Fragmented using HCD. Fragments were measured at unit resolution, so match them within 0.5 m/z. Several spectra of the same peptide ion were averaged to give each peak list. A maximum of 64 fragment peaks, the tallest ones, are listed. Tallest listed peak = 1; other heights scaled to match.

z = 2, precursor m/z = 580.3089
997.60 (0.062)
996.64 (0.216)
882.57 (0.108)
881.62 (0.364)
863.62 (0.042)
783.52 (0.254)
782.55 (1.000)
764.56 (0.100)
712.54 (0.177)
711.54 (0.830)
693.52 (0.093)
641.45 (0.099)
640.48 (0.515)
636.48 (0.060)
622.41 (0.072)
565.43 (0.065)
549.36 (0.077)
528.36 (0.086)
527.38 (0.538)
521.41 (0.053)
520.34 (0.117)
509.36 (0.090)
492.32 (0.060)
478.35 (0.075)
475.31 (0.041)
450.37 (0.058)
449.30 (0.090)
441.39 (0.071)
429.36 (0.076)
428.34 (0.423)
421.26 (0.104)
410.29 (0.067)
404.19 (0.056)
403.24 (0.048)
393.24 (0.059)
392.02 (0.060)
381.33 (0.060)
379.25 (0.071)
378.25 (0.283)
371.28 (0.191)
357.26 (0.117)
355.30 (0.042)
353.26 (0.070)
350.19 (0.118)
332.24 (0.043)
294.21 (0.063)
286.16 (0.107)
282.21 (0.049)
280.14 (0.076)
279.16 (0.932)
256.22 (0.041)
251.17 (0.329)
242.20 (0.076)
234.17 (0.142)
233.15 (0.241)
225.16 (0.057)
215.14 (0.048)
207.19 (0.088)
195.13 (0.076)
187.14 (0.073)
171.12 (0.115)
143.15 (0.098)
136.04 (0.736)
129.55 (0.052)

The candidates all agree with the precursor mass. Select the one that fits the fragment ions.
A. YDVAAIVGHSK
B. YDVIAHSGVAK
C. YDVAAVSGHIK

A, peptide YDVAAIVGHSK. Count the b and y ions that match: 15 for A, 9 for B and 12 for C.

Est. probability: 99%
Peak assignments:
251.17,a2
279.16,b2
350.19,a3
353.26,y3-H2O
371.28,y3
378.25,b3
379.25,b3+i
410.29,y4-H2O
421.26,a4
428.34,y4
429.36,y4+i
441.39,y9²⁺
449.30,b4
492.32,a5
509.36,y5-H2O
520.34,b5
521.41,b5+i
527.38,y5
528.36,y5+i
622.41,y6-H2O
640.48,y6
641.45,y6+i
693.52,y7-H2O
711.54,y7
712.54,y7+i
764.56,y8-H2O
782.55,y8
783.52,y8+i
863.62,y9-H2O
881.62,y9
882.57,y9+i
996.64,y10
997.60,y10+i